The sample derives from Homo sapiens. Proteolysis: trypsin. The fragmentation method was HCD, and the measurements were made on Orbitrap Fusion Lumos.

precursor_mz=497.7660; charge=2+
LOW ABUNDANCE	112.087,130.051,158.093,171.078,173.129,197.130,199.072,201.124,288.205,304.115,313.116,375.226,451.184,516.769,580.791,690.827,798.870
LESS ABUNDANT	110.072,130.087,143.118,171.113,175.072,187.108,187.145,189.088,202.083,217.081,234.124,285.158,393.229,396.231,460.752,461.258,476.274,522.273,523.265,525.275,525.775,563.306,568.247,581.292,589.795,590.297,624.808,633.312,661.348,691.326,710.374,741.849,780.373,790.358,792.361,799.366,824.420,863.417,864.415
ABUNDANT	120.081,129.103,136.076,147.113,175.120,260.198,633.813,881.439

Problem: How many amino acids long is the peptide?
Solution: 9 amino acid residues.

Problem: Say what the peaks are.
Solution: imm F 120.081 | y1-H2O 129.103 | y1-NH3 130.087 | a2 143.118 | y1 147.113 | b2 171.113 | y2 260.198 | b3 285.158 | internal STD 304.115 | y3 375.226 | internal FSTD 451.184 | y4 476.274 | y5 563.306 | y6 710.374 | y7 824.420 | y8-NH3 864.415 | y8 881.439

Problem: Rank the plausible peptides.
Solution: IGNFSTDIK, probability 0.99

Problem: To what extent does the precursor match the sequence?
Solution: The expected m/z is 497.7638, making the error +4.4 ppm.